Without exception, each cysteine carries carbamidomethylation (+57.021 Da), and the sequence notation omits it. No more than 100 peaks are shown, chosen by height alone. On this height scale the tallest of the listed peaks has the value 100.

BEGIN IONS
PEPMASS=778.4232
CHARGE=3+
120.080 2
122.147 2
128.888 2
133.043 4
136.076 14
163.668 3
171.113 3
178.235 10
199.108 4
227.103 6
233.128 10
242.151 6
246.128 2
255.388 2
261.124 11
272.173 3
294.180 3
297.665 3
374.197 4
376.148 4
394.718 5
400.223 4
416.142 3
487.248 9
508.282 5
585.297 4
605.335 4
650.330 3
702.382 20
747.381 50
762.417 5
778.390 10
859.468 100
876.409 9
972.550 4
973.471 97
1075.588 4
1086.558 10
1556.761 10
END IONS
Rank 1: LQASPPPPVVDPYIPPVYQQK (0.90)
Modifications: none | Molecular formula: C111H169N25O30 | Theoretical neutral mass: 2332.2467 Da | Mass error: +0.5 ppm | Matched intensity: 31% | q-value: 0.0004 | From protein: Protein lap4 isoform X1 (LOC113496801, A0A7E5VUW9) | Position in protein: 874-894 | Precursor neutral mass: 2332.248 Da
Explained peaks:
immonium Y	136.08
b_2	242.15
int(PPV)	294.18
int(DPY)	376.15
b_4	400.22
int(PPPVVD)	605.34
y_6	762.42
y_7	859.47
y_8	972.55

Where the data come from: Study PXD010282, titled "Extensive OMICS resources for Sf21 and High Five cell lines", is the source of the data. Species listed for the study: Spodoptera frugiperda and Trichoplusia ni. Proteolysis was carried out with trypsin. Peaks come from MaxQuant's processed lists, in which most multiply charged fragments are given as 1+.